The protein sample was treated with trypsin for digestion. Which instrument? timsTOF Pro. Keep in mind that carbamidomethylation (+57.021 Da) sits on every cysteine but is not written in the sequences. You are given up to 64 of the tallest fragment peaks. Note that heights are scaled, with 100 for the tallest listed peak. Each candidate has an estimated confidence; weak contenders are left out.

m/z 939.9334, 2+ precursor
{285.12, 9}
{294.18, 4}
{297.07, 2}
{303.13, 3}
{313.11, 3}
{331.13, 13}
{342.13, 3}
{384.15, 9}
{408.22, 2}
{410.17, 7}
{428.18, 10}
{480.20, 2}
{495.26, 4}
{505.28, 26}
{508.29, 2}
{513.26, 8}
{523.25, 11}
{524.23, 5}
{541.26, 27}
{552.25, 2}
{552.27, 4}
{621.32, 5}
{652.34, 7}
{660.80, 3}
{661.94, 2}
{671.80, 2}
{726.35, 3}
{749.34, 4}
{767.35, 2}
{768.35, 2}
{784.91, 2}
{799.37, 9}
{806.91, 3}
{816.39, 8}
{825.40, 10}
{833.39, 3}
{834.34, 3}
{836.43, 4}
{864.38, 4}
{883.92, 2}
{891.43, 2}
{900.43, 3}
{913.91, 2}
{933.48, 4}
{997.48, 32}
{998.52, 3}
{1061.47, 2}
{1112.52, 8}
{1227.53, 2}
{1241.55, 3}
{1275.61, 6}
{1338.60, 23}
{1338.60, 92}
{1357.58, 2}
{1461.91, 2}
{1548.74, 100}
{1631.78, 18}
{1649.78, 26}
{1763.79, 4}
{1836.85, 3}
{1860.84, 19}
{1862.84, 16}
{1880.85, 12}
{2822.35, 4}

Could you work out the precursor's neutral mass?
The neutral mass is 1877.852 Da, from (m/z − 1.00728) × 2.

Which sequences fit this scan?
DNTPLPEDPTM[Oxidation]FPNFK - 0.99

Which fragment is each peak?
y2 = 294.18, y3 = 408.22, y4 = 505.28, y5 = 652.34, y6 = 799.37, y7 = 900.43, y8 = 997.48, y9 = 1112.52, y10 = 1241.55, y11 = 1338.60, y12²⁺ = 726.35, y13 = 1548.74, y14 = 1649.78, y14²⁺ = 825.40, b3 = 331.13, b4 = 428.18, b5 = 541.26, b7 = 767.35, b11 = 1227.53, y7-CH4SO = 836.43, y8-CH4SO = 933.48, y11-H2O²⁺ = 660.80, y14-H2O = 1631.78, y14-H2O²⁺ = 816.39, b4-H2O = 410.17, b5-H2O = 523.25, b5-NH3 = 524.23, b7-H2O = 749.34, b8-H2O = 864.38, b12-NH3 = 1357.58, a3 = 303.13, a5 = 513.26, int(PED) = 342.13, int(PLPED) = 552.27

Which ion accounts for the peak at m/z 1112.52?
m/z: 1112.52 | Ion: y9 | Description: the last 9 residues (DPTMFPNFK), charge 1+

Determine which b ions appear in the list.
b3, b4, b5, b7 and b11.

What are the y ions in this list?
y2, y3, y4, y5, y6, y7, y8, y9, y10, y11, y12, y13 and y14.

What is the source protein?
Junctional adhesion molecule A (A0A8C2I5Z6, Cyprinus carpio), residues 161 to 176; it is shared, with other genes numbering 12.